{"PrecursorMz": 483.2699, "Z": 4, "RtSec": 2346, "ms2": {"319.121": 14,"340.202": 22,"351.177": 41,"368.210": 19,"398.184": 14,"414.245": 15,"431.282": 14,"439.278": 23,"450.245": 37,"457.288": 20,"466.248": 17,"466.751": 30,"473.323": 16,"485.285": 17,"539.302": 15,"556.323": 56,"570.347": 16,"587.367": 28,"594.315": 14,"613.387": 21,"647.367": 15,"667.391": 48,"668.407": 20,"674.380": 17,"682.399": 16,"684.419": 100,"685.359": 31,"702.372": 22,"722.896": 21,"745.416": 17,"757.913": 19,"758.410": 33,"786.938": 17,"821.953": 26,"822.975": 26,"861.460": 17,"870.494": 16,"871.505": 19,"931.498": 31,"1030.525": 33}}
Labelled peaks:
y4	473.32
y5 +N	587.37
y6 +P	684.42
y7 +W	870.49
y8 +C(+57.02)	1030.53
y12(2+)	757.91
y14(2+) +AG	821.95
y5-NH3	570.35
y6-NH3	667.39
int(WPN)	398.18
int(GTVR)	414.25
y12(2+) M+1	758.41
Assignment: TSVAGTVRKC(+57.02)WPNRVAK [probable]
Monoisotopic mass: 1929.0367 Da
Precursor mass error: +7.1 ppm
Matched intensity: 37%
Bonds covered: 7 of 16
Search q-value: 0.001
Measured neutral mass: 1929.050 Da
Residues the ladder does not order: T1-V3, A4-G5, T6-K9, R14-K17

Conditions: Species of origin: Homo sapiens. Recorded for this sample: material: recombinant Sirt1; treatment: DSBU cross-linking; extract: AspN and trypsin digest. Digestion enzyme: trypsin.